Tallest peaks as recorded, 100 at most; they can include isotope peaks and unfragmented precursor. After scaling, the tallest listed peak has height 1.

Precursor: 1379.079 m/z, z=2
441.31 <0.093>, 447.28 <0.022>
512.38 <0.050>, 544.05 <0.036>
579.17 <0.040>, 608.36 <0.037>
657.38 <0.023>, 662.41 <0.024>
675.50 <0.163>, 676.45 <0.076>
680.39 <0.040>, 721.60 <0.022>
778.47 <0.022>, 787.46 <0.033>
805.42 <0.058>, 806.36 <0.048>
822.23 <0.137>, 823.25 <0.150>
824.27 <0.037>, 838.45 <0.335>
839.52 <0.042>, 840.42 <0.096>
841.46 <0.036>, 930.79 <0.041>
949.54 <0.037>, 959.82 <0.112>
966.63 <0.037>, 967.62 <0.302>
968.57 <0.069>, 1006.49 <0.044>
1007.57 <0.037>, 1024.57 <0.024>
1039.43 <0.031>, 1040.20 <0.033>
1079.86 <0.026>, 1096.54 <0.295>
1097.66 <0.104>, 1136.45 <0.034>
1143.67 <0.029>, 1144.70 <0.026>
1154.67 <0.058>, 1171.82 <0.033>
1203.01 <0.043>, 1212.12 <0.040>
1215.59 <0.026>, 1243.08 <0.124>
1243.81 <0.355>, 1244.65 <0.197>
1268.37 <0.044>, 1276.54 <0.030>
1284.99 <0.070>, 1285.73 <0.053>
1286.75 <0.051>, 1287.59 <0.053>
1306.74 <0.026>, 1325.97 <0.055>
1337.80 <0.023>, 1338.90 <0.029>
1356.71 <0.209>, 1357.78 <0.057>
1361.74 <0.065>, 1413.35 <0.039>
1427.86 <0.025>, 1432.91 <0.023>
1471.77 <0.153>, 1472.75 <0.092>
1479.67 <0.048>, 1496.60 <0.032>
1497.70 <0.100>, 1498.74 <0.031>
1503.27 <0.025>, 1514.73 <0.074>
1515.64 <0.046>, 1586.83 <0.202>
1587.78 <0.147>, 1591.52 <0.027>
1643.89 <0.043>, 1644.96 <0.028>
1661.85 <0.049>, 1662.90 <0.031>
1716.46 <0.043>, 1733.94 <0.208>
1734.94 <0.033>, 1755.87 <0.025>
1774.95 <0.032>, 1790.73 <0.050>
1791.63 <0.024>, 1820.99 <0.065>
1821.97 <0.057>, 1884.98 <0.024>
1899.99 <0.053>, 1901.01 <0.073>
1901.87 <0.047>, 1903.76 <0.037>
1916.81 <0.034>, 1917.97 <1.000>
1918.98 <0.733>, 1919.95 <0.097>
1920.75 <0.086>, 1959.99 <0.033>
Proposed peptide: GMFNETC[Carbamidomethyl]PSFDDIFEEYYAAGQR[Label:13C(6)15N(4)] - very strong
Modified residues: carbamidomethylation on C7 and a heavy SILAC label on R23
Chemical formula: C115[13C]6H167N25[15N]4O41S2
Intensity explained: 76%
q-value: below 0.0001
Source protein: Adenylosuccinate synthetase (purA, P65884)
Protein positions: 173-195
Species: Staphylococcus aureus
Precursor neutral mass: 2756.143 Da
Residues whose order the peaks leave open: G1-T6, A20-R23
Peak identities: 441.31 = y4, 512.38 = y5, 675.50 = y6, 838.45 = y7, 967.62 = y8, 1096.54 = y9, 1243.81 = y10, 1356.71 = y11, 1471.77 = y12, 1586.83 = y13, 1733.94 = y14, 1820.99 = y15, 1917.97 = y16, 959.82 = y16^2, 680.39 = b6, 840.42 = b7, 1024.57 = b9, 1514.73 = b13, 1661.85 = b14, 1790.73 = b15, 657.38 = y6-H2O, 949.54 = y8-H2O, 1899.99 = y16-H2O, 1901.01 = y16-NH3, 662.41 = b6-H2O, 822.23 = b7-H2O, 823.25 = b7-NH3, 1006.49 = b9-H2O, 1496.60 = b13-H2O, 1497.70 = b13-NH3, 1643.89 = b14-H2O, 1143.67 = a10, 676.45 = y6 iso1, 824.27 = b7-NH3 iso1, 839.52 = y7 iso1, 841.46 = b7 iso1, 968.57 = y8 iso1, 1097.66 = y9 iso1, 1244.65 = y10 iso1, 1357.78 = y11 iso1, 1472.75 = y12 iso1, 1498.74 = b13-NH3 iso1, 1515.64 = b13 iso1, 1587.78 = y13 iso1, 1644.96 = b14-H2O iso1, 1662.90 = b14 iso1, 1734.94 = y14 iso1, 1791.63 = b15 iso1, 1821.97 = y15 iso1, 1918.98 = y16 iso1

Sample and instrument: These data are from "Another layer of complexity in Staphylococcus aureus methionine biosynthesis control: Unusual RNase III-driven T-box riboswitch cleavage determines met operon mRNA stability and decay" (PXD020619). Sample: Staphylococcus aureus subsp. aureus str. Newman. Digestion enzyme: trypsin. Peptides were fragmented with CID. Expect fragment mass errors of up to 0.5 m/z.